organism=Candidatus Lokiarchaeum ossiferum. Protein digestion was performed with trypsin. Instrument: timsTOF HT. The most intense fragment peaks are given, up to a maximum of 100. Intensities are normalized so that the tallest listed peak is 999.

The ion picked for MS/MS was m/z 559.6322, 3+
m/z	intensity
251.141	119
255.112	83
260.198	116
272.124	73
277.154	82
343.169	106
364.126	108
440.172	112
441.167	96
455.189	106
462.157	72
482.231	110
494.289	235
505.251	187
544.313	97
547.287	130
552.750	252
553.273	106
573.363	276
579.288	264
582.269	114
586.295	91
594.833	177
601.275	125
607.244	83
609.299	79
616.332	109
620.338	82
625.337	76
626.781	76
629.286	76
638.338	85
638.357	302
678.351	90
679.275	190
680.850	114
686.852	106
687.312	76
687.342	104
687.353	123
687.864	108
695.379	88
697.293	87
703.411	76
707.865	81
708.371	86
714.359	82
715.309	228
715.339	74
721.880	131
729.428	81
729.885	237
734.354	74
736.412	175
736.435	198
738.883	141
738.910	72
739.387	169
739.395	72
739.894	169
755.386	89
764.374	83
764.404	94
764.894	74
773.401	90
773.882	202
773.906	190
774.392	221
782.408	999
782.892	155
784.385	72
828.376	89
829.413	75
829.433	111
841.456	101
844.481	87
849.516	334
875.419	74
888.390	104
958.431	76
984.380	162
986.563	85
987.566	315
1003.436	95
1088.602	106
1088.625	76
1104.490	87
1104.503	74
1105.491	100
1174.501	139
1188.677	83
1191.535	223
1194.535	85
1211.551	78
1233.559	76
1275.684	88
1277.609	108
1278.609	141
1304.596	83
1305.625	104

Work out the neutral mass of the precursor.
1675.875 Da, found by subtracting 1.00728 from the m/z and multiplying the difference by 3.

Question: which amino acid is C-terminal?
K, lysine.

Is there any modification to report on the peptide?
Negative.

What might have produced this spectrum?
1. LSSNSTTHLYAEILK: 99%

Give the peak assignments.
260.20 -> y2, 544.31 -> y9^2+, 573.36 -> y5, 579.29 -> b11-H2O^2+, 594.83 -> y10^2+, 638.36 -> y11^2+, 686.85 -> y12-NH3^2+, 687.35 -> y12-NH3^2+ 13C, 695.38 -> y12^2+, 729.89 -> y13-H2O^2+, 736.44 -> y6, 738.88 -> y13^2+, 739.39 -> y13^2+ 13C, 739.89 -> y13^2+ 13C2, 773.40 -> y14-H2O^2+, 773.88 -> y14-NH3^2+, 782.41 -> y14^2+, 828.38 -> b8, 849.52 -> y7, 986.56 -> y8, 1188.68 -> y10, 1275.68 -> y11, 1304.60 -> b12

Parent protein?
Uncharacterized protein (NEF87_001361, A0ABY6HR88), residues 194 to 208.

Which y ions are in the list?
y2, y5, y6, y7, y8, y9, y10, y11, y12, y13 and y14.

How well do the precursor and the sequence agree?
Calculation gives m/z 559.6333, hence an error of -2.0 ppm.